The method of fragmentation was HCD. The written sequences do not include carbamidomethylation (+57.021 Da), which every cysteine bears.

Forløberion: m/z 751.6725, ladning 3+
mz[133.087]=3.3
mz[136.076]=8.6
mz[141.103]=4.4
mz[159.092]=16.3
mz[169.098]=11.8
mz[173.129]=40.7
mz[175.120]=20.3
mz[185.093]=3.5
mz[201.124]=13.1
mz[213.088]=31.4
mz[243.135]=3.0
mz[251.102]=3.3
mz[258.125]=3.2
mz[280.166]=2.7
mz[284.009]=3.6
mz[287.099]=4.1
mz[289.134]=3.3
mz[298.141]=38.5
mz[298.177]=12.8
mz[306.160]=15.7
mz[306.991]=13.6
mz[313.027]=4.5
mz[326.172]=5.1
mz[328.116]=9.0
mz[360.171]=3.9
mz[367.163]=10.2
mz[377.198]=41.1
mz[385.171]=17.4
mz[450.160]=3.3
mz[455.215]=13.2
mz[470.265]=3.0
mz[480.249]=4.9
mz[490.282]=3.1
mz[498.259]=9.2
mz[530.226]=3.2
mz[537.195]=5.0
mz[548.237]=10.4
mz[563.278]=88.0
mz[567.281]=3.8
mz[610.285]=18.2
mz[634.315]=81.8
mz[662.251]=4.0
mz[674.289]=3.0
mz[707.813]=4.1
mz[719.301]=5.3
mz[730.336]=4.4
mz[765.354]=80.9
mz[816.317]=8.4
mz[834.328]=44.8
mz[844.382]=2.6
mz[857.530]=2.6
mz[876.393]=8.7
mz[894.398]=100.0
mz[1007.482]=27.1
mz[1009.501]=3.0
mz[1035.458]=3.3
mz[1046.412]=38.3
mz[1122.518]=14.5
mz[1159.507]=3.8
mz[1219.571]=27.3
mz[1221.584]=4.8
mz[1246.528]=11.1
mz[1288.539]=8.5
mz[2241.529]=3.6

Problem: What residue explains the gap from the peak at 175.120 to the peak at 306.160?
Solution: The gap is 131.040, which matches methionine (M), residue mass 131.040.

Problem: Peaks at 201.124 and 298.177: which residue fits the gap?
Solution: The peaks are 97.053 apart, matching proline (P) with residue mass 97.053.

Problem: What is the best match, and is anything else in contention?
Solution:
  SLPAESYGNDPDIEMAWAMR - confident, 99%

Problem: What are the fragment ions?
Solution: 894.40 y7, 563.28 y4, 634.32 y5, 765.35 y6, 377.20 y3, 173.13 a2, 298.14 int PAE, 213.09 int DP, 1219.57 y10, 1007.48 y8, 175.12 y1, 610.29 y10++, 385.17 int PAES, 159.09 imm(W), 306.16 y2, 1122.52 y9, 455.22 int PDIE, 201.12 b2, 298.18 b3, 169.10 int PA, 1246.53 b12, 548.24 int PAESY, 498.26 b5, 328.12 int DPD, 876.39 y7-H2O, 136.08 imm(Y), 326.17 int PDI, 480.25 b5-H2O, 730.34 b7-H2O, 141.10 int PA-CO, 287.10 int GND, 360.17 y3-NH3, 567.28 b6-H2O, 185.09 int DP-CO, 251.10 int SY, 289.13 y2-NH3, 450.16 int YGND, 258.13 int AW, 243.14 int IE, 470.27 a5, 280.17 b3-H2O

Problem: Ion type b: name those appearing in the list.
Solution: b2, b3, b5 and b12.